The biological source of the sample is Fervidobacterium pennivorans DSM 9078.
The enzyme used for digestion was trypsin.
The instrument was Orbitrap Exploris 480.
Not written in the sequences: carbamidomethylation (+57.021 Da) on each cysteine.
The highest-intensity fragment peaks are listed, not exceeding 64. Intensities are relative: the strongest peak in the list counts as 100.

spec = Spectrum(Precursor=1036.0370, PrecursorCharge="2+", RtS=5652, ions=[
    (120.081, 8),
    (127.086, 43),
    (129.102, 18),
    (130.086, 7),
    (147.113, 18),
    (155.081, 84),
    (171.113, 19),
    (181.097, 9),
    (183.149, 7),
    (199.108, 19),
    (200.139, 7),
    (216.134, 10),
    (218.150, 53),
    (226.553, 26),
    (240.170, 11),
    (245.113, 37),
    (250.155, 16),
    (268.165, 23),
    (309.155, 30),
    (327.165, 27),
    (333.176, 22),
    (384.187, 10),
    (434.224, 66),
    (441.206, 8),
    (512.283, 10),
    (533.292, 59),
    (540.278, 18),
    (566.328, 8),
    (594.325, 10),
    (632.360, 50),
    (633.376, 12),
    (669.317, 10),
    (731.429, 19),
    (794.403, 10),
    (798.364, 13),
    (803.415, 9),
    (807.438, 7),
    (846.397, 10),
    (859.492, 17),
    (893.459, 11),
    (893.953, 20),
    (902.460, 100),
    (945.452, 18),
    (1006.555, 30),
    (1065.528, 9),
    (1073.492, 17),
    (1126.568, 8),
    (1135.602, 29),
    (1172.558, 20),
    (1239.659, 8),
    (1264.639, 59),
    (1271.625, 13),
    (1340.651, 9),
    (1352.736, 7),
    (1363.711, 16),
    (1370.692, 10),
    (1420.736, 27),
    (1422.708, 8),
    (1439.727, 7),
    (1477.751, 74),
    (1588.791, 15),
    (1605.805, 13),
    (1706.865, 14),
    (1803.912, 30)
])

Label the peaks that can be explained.
y1	147.113
y2	218.150
y3	333.176
y4	434.224
y5	533.292
y6	632.360
y7	731.429
y8	859.492
y9	1006.555
y10	1135.602
y11	1264.639
y12	1363.711
y13	1420.736
y14	1477.751
y15	1605.805
y15(2+)	803.415
y16	1706.865
y17	1803.912
y17(2+)	902.460
b2	155.081
b3	268.165
b6	594.325
b9	807.438
b11	1065.528
b13	1340.651
b14	1439.727
y1-H2O	129.102
y1-NH3	130.086
y2-H2O	200.139
y15-NH3	1588.791
y15-H2O(2+)	794.403
y17-H2O(2+)	893.459
y17-NH3(2+)	893.953
b3-H2O	250.155
a2	127.086
a3	240.170
a6	566.328
PT-CO internal	171.113
PT-H2O internal	181.097
PT internal	199.108
PTQ-H2O internal	309.155
PTQ internal	327.165
PTQG internal	384.187
PTQGG internal	441.206
PTQGGV internal	540.278
immonium F	120.081

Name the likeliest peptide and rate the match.
GPLPTQGGVEEFQVVVTDAK (very strong, 99%)

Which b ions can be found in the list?
b2, b3, b6, b9, b11, b13 and b14.

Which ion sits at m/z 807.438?
m/z 807.438 is identified as b9, representing the first 9 residues (GPLPTQGGV), charge 1+.

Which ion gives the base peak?
Ion: y17(2+). m/z: 902.460. Corresponds to the last 17 residues (PTQGGVEEFQVVVTDAK), charge 2+.

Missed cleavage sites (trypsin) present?
No missed cleavages.